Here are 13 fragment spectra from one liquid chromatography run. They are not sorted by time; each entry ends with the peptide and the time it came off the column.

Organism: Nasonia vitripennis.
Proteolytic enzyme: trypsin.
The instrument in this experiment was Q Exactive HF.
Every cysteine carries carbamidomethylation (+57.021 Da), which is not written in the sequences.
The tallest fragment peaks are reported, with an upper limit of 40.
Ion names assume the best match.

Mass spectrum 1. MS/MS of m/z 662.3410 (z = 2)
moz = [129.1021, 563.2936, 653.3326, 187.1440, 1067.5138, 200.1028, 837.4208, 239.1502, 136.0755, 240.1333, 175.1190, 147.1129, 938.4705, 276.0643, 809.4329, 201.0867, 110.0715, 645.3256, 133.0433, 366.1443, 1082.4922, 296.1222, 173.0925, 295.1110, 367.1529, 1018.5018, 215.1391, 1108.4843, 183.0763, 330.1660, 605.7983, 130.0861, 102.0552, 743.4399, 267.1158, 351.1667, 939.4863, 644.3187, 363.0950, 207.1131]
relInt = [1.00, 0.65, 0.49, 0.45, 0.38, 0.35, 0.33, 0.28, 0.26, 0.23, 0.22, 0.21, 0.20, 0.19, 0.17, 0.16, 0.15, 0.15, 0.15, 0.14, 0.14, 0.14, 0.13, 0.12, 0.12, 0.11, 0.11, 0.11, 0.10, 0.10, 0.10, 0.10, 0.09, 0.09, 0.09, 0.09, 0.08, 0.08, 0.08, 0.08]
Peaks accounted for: 175.12 is y_1+ +R | 563.29 is y_4+ +PQY | 809.43 is y_6+ +FV | 938.47 is y_7+ +E | 1067.51 is y_8+ +E | 239.15 is b_2-H2O+ | 240.13 is b_2-NH3+ | 653.33 is parent-H2O++ | 102.06 is immonium E | 136.08 is immonium Y
Leading candidate: QKEEFVPQYR
Probability: 99%
Other contenders: none
Eluted at 31.9 min

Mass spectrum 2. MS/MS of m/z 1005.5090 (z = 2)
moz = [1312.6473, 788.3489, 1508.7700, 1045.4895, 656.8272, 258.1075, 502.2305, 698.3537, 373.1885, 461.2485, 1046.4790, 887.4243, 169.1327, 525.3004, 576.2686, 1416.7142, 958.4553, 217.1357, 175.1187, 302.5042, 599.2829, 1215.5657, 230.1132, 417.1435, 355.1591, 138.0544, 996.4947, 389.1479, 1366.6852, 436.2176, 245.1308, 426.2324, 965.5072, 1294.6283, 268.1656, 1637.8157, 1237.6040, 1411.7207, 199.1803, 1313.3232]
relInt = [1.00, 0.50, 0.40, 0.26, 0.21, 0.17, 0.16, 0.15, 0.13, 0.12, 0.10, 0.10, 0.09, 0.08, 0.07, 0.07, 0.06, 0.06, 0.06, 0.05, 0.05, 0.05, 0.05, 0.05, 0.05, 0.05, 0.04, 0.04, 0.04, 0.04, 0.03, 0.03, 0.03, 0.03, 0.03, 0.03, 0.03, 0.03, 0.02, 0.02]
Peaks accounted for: 175.12 is y_1+ +R | 461.25 is y_4+ +TNA | 576.27 is y_5+ +D | 788.35 is y_7+ +PD | 887.42 is y_8+ +V | 958.46 is y_9+ +A | 1045.49 is y_10+ +S | 1312.65 is y_13+ +PGI | 656.83 is y_13++ | 1411.72 is y_14+ +V | 1508.77 is y_15+ +P | 1637.82 is y_16+ +E | 245.13 is b_2+ +LM | 373.19 is b_3+ +Q | 502.23 is b_4+ +E | 599.28 is b_5+ +P | 698.35 is b_6+ +V | 965.51 is b_9+ +PGI | 1294.63 is y_13-H2O+ | 1416.71 is b_14-H2O+ | 217.14 is a_2+ | 996.49 is parent-H2O++ | 230.11 is int(QE-CO) | 258.11 is int(QE) | 268.17 is int(PGI) | 355.16 is int(QEP) | 389.15 is int(MQE) | 426.23 is int(PGISA) | 525.30 is int(PGISAV)
Leading candidate: LMQEPVPGISAVPDDTNAR
Probability: 90%
Other contenders: none
Eluted at 64.1 min

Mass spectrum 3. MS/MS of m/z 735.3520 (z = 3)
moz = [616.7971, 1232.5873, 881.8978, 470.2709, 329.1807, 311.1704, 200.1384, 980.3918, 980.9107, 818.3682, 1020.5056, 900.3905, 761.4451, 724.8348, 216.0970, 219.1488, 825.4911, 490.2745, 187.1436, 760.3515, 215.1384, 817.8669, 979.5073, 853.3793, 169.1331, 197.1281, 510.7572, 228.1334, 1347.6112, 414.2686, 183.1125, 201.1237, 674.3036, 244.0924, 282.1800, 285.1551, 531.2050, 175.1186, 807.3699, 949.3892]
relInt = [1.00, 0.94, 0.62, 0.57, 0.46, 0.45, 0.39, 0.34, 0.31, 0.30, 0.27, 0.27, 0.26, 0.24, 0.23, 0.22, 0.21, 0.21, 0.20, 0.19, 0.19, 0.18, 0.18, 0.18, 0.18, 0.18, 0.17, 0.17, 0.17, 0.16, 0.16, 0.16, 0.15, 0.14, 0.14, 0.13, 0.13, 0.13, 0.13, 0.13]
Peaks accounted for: 175.12 is y_1+ +R | 470.27 is y_4+ +PTP | 1020.51 is y_9+ | 510.76 is y_9++ | 1232.59 is y_11+ +PD | 616.80 is y_11++ | 1347.61 is y_12+ +D | 674.30 is y_12++ | 724.83 is y_13++ +T | 760.35 is y_14++ +A | 817.87 is y_15++ +D | 853.38 is y_16++ +A | 881.90 is y_17++ +G | 215.14 is b_2+ +IT | 329.18 is b_3+ +N | 197.13 is b_2-H2O+ | 311.17 is b_3-H2O+ | 187.14 is a_2+ | 200.14 is int(NL-CO) | 216.10 is int(TN) | 228.13 is int(NL) | 244.09 is int(GAD) | 285.16 is int(NLG) | 818.37 is y_15++ 13C
Leading candidate: ITNLGADATDPDGSDYKPTPR
Probability: 99%
Other contenders: none
Eluted at 40.0 min

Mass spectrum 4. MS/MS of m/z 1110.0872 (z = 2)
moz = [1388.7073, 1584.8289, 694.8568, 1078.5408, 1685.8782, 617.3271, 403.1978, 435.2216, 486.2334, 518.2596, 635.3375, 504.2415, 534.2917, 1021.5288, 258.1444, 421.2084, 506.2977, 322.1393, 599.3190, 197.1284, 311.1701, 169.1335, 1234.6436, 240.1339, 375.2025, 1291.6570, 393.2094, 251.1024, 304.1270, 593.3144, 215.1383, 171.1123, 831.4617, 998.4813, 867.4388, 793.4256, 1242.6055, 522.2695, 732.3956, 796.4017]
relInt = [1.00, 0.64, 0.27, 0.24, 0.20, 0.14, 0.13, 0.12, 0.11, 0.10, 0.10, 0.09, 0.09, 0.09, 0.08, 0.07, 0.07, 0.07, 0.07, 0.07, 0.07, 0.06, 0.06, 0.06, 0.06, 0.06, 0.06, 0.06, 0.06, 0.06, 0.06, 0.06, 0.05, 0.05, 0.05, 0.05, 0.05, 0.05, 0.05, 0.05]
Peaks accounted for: 593.31 is y_5+ | 793.43 is y_7+ +TV | 1021.53 is y_9+ +PM | 1078.54 is y_10+ +G | 1234.64 is y_12+ +GV | 1291.66 is y_13+ +G | 1388.71 is y_14+ +P | 694.86 is y_14++ | 1584.83 is y_16+ +PV | 1685.88 is y_17+ +T | 171.11 is b_2+ +VA | 258.14 is b_3+ +S | 421.21 is b_4+ +Y | 534.29 is b_5+ +I | 635.34 is b_6+ +T | 732.40 is b_7+ +P | 831.46 is b_8+ +V | 240.13 is b_3-H2O+ | 403.20 is b_4-H2O+ | 617.33 is b_6-H2O+ | 393.21 is a_4+ | 506.30 is a_5+ | 169.13 is int(PV-CO) | 197.13 is int(PV) | 215.14 is int(IT) | 251.10 is int(SY) | 304.13 is int(ASY-H2O) | 311.17 is int(VPGG) | 322.14 is int(ASY) | 435.22 is int(ASYI)
Leading candidate: VASYITPVPGGVGPMTVAMLMK
Probability: 99%
Other contenders: none
Eluted at 86.2 min

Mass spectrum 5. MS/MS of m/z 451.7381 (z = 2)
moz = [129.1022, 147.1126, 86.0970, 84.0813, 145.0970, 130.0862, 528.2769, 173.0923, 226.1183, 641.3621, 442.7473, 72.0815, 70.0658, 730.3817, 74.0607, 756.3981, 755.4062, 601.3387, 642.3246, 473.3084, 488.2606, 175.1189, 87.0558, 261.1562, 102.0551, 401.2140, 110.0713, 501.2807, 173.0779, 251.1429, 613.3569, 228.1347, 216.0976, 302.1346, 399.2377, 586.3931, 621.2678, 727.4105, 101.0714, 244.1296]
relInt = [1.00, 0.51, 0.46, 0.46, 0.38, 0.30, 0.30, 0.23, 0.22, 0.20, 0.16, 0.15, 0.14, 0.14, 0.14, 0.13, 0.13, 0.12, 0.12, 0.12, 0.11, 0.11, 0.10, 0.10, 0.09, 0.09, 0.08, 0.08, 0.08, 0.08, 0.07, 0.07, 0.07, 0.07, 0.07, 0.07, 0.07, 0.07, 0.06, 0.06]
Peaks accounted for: 175.12 is y_1+ +R | 488.26 is y_4+ +QNA | 601.34 is y_5+ +L | 730.38 is y_6+ +E | 401.21 is y_7++ +A | 173.09 is b_2+ +TA | 302.13 is b_3+ +E | 74.06 is a_1+ | 145.10 is a_2+ | 86.10 is immonium L/I | 87.06 is immonium N | 101.07 is immonium Q | 102.06 is immonium E
Leading candidate: TAELQNAR
Probability: 99%
Other contenders: none
Eluted at 13.3 min

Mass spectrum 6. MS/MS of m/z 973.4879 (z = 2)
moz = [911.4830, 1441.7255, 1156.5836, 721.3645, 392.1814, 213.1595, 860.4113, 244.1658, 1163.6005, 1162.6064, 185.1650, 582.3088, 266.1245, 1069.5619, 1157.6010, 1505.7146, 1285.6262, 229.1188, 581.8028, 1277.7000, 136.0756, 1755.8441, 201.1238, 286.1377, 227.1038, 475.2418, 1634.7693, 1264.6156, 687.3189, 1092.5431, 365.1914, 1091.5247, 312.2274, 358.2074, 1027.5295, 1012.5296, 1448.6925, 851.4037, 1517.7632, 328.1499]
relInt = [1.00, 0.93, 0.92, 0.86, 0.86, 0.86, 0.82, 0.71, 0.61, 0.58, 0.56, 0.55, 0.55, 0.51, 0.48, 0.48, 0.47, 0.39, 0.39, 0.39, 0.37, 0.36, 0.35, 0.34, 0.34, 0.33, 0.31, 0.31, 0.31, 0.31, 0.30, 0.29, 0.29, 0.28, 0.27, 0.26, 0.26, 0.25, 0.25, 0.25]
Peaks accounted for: 244.17 is y_2+ +PK | 358.21 is y_3+ +N | 911.48 is y_8+ | 1012.53 is y_9+ +T | 1069.56 is y_10+ +G | 1156.58 is y_11+ +S | 1285.63 is y_12+ +E | 1448.69 is y_13+ +Y | 1505.71 is y_14+ +G | 1634.77 is y_15+ +E | 213.16 is b_2+ +VI | 312.23 is b_3+ +V | 185.17 is a_2+ | 286.14 is int(VEG) | 136.08 is immonium Y
Leading candidate: VIVEGYESGTPDEVLNPK
Probability: 99%
Other contenders: none
Eluted at 62.3 min

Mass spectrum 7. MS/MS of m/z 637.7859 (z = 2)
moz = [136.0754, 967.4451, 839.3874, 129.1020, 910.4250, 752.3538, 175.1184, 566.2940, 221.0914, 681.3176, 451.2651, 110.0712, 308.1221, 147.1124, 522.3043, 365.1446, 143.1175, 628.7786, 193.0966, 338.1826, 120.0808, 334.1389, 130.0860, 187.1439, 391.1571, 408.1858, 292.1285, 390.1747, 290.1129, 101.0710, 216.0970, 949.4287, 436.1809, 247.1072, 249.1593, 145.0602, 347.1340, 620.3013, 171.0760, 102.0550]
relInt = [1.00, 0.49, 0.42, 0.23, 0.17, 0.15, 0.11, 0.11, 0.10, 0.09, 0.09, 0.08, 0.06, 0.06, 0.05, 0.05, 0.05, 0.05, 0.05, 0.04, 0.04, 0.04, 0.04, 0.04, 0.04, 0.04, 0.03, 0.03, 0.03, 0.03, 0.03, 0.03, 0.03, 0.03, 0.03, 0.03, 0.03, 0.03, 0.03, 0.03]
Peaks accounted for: 175.12 is y_1+ +R | 338.18 is y_2+ +Y | 451.27 is y_3+ +I | 566.29 is y_4+ +D | 681.32 is y_5+ +D | 752.35 is y_6+ +A | 839.39 is y_7+ +S | 910.43 is y_8+ +A | 967.45 is y_9+ +G | 145.06 is b_2+ +SG | 308.12 is b_3+ +Y | 365.14 is b_4+ +G | 436.18 is b_5+ +A | 949.43 is y_9-H2O+ | 290.11 is b_3-H2O+ | 347.13 is b_4-H2O+ | 408.19 is a_5+ | 628.78 is parent-H2O++ | 193.10 is int(GY-CO) | 216.10 is int(GAS) | 221.09 is int(GY) | 292.13 is int(YGA) | 136.08 is immonium Y
Leading candidate: SGYGASADDIYR
Probability: 99%
Other contenders: none
Eluted at 38.3 min

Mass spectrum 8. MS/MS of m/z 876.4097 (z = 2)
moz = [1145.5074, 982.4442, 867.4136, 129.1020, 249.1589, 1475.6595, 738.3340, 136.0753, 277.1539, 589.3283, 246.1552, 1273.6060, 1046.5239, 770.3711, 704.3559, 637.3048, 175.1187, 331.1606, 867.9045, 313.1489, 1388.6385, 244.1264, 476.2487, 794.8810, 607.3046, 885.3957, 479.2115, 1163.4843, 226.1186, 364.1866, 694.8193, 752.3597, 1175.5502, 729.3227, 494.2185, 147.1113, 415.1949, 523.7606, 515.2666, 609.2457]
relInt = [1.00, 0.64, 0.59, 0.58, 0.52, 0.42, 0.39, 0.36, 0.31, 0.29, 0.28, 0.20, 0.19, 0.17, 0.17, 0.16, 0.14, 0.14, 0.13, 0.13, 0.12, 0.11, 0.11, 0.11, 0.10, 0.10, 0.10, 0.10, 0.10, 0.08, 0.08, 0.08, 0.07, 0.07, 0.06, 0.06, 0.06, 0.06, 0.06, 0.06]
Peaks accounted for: 175.12 is y_1+ +R | 246.16 is y_2+ +A | 476.25 is y_4+ +TE | 589.33 is y_5+ +I | 704.36 is y_6+ +D | 867.41 is y_7+ +Y | 982.44 is y_8+ +D | 1145.51 is y_9+ +Y | 1273.61 is y_10+ +K | 637.30 is y_10++ | 1388.64 is y_11+ +D | 694.82 is y_11++ | 1475.66 is y_12+ +S | 738.33 is y_12++ | 794.88 is y_13++ +L | 277.15 is b_2+ +YL | 364.19 is b_3+ +S | 479.21 is b_4+ +D | 607.30 is b_5+ +K | 770.37 is b_6+ +Y | 885.40 is b_7+ +D | 1163.48 is b_9+ +YD | 729.32 is y_12-H2O++ | 752.36 is b_6-H2O+ | 249.16 is a_2+ | 244.13 is int(DK) | 313.15 is int(SDK-H2O) | 331.16 is int(SDK) | 136.08 is immonium Y
Leading candidate: YLSDKYDYDITEAR
Probability: 99%
Other contenders: none
Eluted at 48.6 min

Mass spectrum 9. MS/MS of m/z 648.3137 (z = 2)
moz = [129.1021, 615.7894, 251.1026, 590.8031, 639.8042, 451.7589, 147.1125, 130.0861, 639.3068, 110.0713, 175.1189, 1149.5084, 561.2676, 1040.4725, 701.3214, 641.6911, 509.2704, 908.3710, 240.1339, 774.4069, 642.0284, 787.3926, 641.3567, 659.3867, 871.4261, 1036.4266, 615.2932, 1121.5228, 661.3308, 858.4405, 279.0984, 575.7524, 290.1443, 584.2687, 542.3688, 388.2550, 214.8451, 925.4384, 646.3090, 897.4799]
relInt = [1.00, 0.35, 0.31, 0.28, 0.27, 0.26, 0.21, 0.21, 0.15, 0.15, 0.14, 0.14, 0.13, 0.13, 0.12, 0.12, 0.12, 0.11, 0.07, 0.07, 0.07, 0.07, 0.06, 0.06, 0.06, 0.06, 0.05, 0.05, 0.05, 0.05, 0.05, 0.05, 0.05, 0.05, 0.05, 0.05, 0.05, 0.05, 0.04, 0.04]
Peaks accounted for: 147.11 is y_1+ +K | 388.26 is y_3+ +QL | 659.39 is y_5+ +RD | 774.41 is y_6+ +D | 451.76 is y_7++ +K | 509.27 is y_8++ +D | 590.80 is y_9++ +Y | 279.10 is b_2+ +DY | 908.37 is b_7+ | 1036.43 is b_8+ +Q | 1149.51 is b_9+ +L | 129.10 is y_1-H2O+ | 130.09 is y_1-NH3+ | 251.10 is a_2+ | 1121.52 is a_9+ | 639.31 is parent-H2O++ | 639.80 is parent-NH3++
Leading candidate: DYDKDRDQLK
Probability: 99%
Other contenders: none
Eluted at 13.4 min

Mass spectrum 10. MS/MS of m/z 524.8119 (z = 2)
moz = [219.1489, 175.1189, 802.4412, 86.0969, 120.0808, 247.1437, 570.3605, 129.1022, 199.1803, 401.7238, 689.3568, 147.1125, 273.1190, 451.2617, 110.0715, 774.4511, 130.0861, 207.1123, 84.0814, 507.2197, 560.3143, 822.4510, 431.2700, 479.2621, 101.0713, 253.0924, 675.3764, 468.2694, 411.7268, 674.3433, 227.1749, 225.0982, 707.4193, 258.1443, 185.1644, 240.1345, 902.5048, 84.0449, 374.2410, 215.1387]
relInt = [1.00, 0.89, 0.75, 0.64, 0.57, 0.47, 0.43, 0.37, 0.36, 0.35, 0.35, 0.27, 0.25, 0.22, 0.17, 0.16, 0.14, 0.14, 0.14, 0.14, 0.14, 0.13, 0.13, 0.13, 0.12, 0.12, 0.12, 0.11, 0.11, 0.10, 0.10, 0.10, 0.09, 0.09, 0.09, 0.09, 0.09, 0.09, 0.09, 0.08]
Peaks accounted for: 147.11 is y_1+ +K | 374.24 is y_3+ +VQ | 570.36 is y_5+ +PV | 707.42 is y_6+ +H | 822.45 is y_7+ +D | 411.73 is y_7++ | 468.27 is y_8++ +L | 227.17 is b_2+ +LL | 479.26 is b_4+ +DH | 240.13 is b_4++ | 675.38 is b_6+ +PV | 774.45 is b_7+ +V | 902.50 is b_8+ +Q | 129.10 is y_1-H2O+ | 130.09 is y_1-NH3+ | 258.14 is y_2-NH3+ | 199.18 is a_2+ | 84.04 is immonium Q-NH3 | 84.08 is immonium K-NH3 | 86.10 is immonium L/I | 101.07 is immonium Q | 110.07 is immonium H
Leading candidate: LLDHPVVQK
Probability: 99%
Other contenders: none
Further peaks fit a co-eluting peptide: FVLEEQRK, 2+, precursor 524.79. Ions: 247.14 is b_2+ | 431.27 is y_3+ | 560.31 is y_4+ | 689.36 is y_5+ | 802.44 is y_6+
Eluted at 24.4 min

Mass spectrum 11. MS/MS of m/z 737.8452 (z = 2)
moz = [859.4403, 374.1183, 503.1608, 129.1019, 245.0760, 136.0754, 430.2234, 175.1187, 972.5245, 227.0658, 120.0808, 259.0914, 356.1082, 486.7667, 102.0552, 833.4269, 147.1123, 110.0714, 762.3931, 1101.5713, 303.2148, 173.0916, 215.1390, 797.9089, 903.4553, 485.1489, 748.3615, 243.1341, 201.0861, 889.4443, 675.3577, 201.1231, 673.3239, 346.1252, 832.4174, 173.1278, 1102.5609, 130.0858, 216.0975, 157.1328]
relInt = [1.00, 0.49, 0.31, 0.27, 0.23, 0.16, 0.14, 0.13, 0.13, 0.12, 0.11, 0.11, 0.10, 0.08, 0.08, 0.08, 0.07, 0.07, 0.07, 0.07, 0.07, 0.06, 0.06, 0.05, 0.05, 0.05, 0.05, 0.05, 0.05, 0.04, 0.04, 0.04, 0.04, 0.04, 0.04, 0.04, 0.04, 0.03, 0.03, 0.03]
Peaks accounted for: 175.12 is y_1+ +R | 303.21 is y_2+ +K | 675.36 is y_5+ +GWE | 762.39 is y_6+ +S | 859.44 is y_7+ +P | 430.22 is y_7++ | 972.52 is y_8+ +L | 486.77 is y_8++ | 1101.57 is y_9+ +E | 673.32 is y_11++ +DE | 245.08 is b_2+ +(+42.01)-SD | 374.12 is b_3+ +E | 503.16 is b_4+ +E | 227.07 is b_2-H2O+ | 356.11 is b_3-H2O+ | 485.15 is b_4-H2O+ | 102.06 is a_1+ | 346.13 is a_3+ | 215.14 is int(EL-CO) | 243.13 is int(EL) | 259.09 is int(EE)
Leading candidate: (+42.01)-SDEELPSGWEKR
Probability: 99%
Other contenders: none
Eluted at 51.8 min

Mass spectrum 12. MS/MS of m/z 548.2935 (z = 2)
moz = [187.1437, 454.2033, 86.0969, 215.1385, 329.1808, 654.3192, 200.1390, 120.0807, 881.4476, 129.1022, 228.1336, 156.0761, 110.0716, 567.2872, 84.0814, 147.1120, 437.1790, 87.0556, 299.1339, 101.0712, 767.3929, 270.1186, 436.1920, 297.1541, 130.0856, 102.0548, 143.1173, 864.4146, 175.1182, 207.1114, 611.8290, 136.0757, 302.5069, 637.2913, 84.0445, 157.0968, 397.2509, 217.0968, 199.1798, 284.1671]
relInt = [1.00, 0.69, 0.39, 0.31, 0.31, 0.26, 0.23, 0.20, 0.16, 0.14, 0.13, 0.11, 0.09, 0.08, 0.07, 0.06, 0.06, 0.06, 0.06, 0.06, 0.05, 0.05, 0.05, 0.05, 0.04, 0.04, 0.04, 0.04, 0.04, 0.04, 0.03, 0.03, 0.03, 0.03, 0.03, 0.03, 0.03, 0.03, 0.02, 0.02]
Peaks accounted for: 156.08 is y_1+ +H | 270.12 is y_2+ +N | 454.20 is y_4+ +PS | 567.29 is y_5+ +L | 654.32 is y_6+ +S | 881.45 is y_8+ +NI | 215.14 is b_2+ +TI | 329.18 is b_3+ +N | 436.19 is y_4-H2O+ | 437.18 is y_4-NH3+ | 637.29 is y_6-NH3+ | 864.41 is y_8-NH3+ | 187.14 is a_2+ | 200.14 is int(IN-CO) | 228.13 is int(IN) | 299.13 is int(PSN) | 86.10 is immonium L/I | 87.06 is immonium N | 110.07 is immonium H
Leading candidate: TINISLPSNH
Probability: 99%
Other contenders: none
Eluted at 54.4 min

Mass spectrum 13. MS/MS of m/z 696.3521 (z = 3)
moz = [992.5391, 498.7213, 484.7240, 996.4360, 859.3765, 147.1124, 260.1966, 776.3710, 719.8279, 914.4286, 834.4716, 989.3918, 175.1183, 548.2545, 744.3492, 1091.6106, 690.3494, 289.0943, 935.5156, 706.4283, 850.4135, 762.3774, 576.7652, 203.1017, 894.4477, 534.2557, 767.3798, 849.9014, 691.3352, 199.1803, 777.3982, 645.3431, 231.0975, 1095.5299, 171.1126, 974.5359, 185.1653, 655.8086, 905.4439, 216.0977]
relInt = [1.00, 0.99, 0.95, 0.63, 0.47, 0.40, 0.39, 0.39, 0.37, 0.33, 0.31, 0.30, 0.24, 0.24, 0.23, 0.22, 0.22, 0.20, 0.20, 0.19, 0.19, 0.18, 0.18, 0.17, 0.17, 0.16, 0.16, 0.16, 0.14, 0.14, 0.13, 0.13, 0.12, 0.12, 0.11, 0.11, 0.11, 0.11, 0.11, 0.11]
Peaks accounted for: 147.11 is y_1+ +K | 260.20 is y_2+ +I | 834.47 is y_8+ | 935.52 is y_9+ +T | 992.54 is y_10+ +G | 1091.61 is y_11+ +V | 231.10 is b_2+ +TE | 744.35 is b_6+ | 859.38 is b_7+ +D | 996.44 is b_8+ +H | 498.72 is b_8++ | 548.25 is b_9++ +V | 576.77 is b_10++ +G | 719.83 is b_14++ | 776.37 is b_15++ +L | 849.90 is b_16++ +F | 914.43 is b_17++ +E | 974.54 is y_10-H2O+ | 203.10 is a_2+ | 690.35 is parent-H2O+++ | 171.11 is int(GL) | 216.10 is int(GTG)
Leading candidate: TEELRDDHVGTGAGLFEIK
Probability: 99%
Other contenders: none
Eluted at 55.0 min